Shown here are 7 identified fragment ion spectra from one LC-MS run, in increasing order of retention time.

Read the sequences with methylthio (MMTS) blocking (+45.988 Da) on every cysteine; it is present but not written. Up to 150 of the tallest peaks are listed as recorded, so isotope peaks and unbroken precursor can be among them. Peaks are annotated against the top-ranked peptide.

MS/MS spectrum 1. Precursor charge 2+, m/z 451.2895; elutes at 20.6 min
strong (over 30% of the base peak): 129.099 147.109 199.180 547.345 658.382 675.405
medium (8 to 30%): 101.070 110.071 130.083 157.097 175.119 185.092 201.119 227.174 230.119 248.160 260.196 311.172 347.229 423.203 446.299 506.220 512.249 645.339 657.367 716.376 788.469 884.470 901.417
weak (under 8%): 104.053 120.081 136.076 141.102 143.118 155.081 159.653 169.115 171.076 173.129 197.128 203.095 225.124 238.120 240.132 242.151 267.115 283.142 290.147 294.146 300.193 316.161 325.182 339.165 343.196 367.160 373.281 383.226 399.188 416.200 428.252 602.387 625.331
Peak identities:
  248.160 y2+ +TK
  347.229 y3+ +V
  446.299 y4+ +V
  547.345 y5+ +T
  675.405 y6+ +Q
  227.174 b2+ +LI
  658.382 y6-NH3+
  199.180 a2+
  242.151 IQ internal
  300.193 TVV internal
  343.196 IQT internal
  428.252 QTVV internal
  101.070 Q immonium
Leading candidate: LIQTVVTK
Certainty: near certain
Runners-up: none
Chemical formula: C41H76N10O12
Error: +0.0 ppm

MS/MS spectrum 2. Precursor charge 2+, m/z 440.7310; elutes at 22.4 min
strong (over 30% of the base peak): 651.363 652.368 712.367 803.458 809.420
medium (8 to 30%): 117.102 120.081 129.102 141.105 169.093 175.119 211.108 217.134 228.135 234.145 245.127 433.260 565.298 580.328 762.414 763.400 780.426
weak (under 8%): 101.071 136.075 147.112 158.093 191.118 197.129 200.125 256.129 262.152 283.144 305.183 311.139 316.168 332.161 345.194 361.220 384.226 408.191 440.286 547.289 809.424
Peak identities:
  147.112 y1+ +K
  234.145 y2+ +S
  305.183 y3+ +A
  565.298 y5+ +YP
  712.367 y6+ +F
  809.420 y7+ +P
  316.168 b3+ +APF
  129.102 y1-H2O+
  384.226 y4-H2O+
  547.289 y5-H2O+
  141.105 a2+
  256.129 PAS internal
  332.161 YPA internal
  408.191 PFY internal
  120.081 F immonium
  136.075 Y immonium
Leading candidate: APFYPASK
Certainty: near certain
Runners-up: none
Chemical formula: C43H61N9O11
Error: -1.8 ppm

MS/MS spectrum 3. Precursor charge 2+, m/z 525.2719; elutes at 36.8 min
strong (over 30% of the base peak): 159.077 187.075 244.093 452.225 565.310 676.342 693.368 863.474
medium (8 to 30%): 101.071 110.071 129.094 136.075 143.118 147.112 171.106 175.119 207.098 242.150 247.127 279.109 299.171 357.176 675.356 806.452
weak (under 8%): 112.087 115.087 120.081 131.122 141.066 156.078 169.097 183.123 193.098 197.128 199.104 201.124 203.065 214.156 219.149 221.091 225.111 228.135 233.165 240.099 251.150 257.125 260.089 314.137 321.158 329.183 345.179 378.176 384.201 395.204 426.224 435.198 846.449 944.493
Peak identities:
  175.119 y1+ +R
  395.204 y3+ +GY
  452.225 y4+ +G
  565.310 y5+ +L
  693.368 y6+ +Q
  806.452 y7+ +L
  863.474 y8+ +G
  244.093 b3+ +DAG
  357.176 b4+ +L
  321.158 y2-NH3+
  378.176 y3-NH3+
  435.198 y4-NH3+
  676.342 y6-NH3+
  846.449 y8-NH3+
  159.077 a2+
  329.183 a4+
  193.098 GY-CO internal
  214.156 LQ-CO internal
  221.091 GY internal
  228.135 LGG internal
  242.150 LQ internal
  299.171 GLQ internal
  101.071 Q immonium
  112.087 R-NH3 immonium
  136.075 Y immonium
Leading candidate: DAGLQLGGYR
Certainty: near certain
Runners-up: none
Chemical formula: C45H72N14O15
Error: -0.9 ppm

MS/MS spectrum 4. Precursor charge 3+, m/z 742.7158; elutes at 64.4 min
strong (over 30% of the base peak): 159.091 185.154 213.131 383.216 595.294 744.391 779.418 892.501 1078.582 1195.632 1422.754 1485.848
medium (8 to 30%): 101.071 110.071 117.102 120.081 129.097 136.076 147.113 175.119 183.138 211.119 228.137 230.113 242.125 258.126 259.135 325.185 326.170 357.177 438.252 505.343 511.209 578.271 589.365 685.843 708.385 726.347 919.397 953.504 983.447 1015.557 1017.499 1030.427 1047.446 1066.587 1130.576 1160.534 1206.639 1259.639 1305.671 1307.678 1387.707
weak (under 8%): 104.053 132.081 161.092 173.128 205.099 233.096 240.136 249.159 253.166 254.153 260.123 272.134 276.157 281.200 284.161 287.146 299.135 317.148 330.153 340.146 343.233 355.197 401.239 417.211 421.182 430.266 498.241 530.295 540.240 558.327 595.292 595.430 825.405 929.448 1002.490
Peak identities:
  175.119 y1+ +R
  383.216 y3+ +HA
  498.241 y4+ +D
  595.294 y5+ +P
  708.385 y6+ +I
  779.418 y7+ +A
  892.501 y8+ +L
  1078.582 y9+ +W
  1206.639 y10+ +Q
  1307.678 y11+ +T
  401.239 b4+
  578.271 y5-NH3+
  1002.490 b10-H2O+
  1017.499 b19-H2O++
  260.123 STA internal
  299.135 SQT-H2O internal
  317.148 SQT internal
  326.170 IPD internal
  421.182 PDHA internal
  101.071 Q immonium
  104.053 M immonium
  110.071 H immonium
  159.091 W immonium
Leading candidate: VLSTASQTMTQWLAIPDHAR
Certainty: near certain
Runners-up: none
Chemical formula: C97H156N28O30S
Error: -0.3 ppm

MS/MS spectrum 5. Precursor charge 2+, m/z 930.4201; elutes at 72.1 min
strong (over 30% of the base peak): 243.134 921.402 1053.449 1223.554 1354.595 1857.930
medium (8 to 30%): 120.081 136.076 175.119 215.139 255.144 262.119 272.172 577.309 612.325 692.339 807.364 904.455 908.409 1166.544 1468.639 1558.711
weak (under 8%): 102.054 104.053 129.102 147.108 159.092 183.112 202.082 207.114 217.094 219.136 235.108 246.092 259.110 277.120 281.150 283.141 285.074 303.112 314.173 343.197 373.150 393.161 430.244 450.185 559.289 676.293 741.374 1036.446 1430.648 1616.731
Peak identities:
  175.119 y1+ +R
  272.172 y2+ +P
  430.244 y4+ +SA
  577.309 y5+ +F
  692.339 y6+ +D
  807.364 y7+ +D
  921.402 y8+ +N
  243.134 b2+ +LE
  255.144 y2-NH3+
  676.293 y12-H2O++
  1036.446 b9-NH3+
  215.139 a2+
  102.054 E immonium
  104.053 M immonium
  120.081 F immonium
Leading candidate: LEFTM(+15.99)GIMNDDFSAPR
Certainty: very likely
Runners-up: LEFTMGIM(+15.99)NDDFSAPR [long shot]
Chemical formula: C80H122N20O27S2
Error: +1.4 ppm

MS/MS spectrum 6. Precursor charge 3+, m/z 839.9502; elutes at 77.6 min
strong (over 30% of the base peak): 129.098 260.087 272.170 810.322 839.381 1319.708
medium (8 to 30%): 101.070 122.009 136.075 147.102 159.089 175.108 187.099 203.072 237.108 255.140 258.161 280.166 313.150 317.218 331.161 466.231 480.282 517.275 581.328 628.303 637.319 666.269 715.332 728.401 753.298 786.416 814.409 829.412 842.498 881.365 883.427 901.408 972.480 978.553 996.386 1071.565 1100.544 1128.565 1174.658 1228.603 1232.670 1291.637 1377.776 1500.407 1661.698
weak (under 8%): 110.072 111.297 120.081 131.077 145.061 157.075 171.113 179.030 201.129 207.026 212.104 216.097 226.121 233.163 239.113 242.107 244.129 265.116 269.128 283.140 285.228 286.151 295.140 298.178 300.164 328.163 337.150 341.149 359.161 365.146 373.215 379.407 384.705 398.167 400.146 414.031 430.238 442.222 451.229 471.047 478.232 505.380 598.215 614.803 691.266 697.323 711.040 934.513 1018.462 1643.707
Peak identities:
  272.170 y2+ +PR
  373.215 y3+ +T
  430.238 y4+ +G
  517.275 y5+ +S
  666.269 y6+ +C
  753.298 y7+ +S
  810.322 y8+ +G
  881.365 y9+ +A
  996.386 y10+ +D
  1500.407 y14+
  286.151 b2+ +WV
  1018.462 b10+
  255.140 y2-NH3+
  258.161 a2+
  216.097 AGS internal
  260.087 DGS internal
  414.031 CCD internal
  471.047 GCCD internal
  159.089 W immonium
Leading candidate: WVSEDGSSAVCGCCDAGSCSGTPR
Certainty: very likely
Runners-up: none
Chemical formula: C94H148N28O37S8
Error: -1.5 ppm

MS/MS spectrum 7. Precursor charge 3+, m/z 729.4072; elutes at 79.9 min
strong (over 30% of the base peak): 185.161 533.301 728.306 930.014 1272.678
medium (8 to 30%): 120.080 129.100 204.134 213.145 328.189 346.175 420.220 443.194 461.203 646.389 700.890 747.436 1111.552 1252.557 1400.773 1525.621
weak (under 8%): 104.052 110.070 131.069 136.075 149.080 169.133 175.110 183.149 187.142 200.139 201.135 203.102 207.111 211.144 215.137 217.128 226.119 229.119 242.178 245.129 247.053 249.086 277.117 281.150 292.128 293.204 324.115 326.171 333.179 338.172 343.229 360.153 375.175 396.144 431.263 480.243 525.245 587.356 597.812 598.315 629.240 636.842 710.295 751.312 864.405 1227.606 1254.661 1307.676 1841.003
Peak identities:
  420.220 y4+
  533.301 y5+ +I
  646.389 y6+ +I
  747.436 y7+ +T
  1272.678 y12+
  636.842 y12++
  1400.773 y13+ +K
  700.890 y13++
  930.014 y17++
  328.189 b3+ +VID
  1254.661 y12-H2O+
  1841.003 y17-H2O+
  183.149 PL-CO internal
  187.142 TI-CO internal
  211.144 PL internal
  215.137 TI internal
  229.119 ID internal
  245.129 PF internal
  326.171 IDP internal
  346.175 PFT internal
  360.153 DPF internal
  461.203 DPFT internal
  587.356 PFTIK internal
  120.080 F immonium
Leading candidate: VIDPFTIKPLDAETIISSAR
Certainty: very likely
Runners-up: none
Chemical formula: C99H164N24O31
Error: +0.2 ppm

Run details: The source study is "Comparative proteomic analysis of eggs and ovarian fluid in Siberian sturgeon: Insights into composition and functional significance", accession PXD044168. The sample was sourced from Acipenser baerii. Comparative proteomic study of eggs and ovarian fluid collected from the same five hormonally stimulated Siberian sturgeon females in the spawning season. The aim was to characterise the protein composition of both materials and identify differentially abundant proteins and their functions. Protease used: trypsin. The measurements were made on Orbitrap Exploris 480.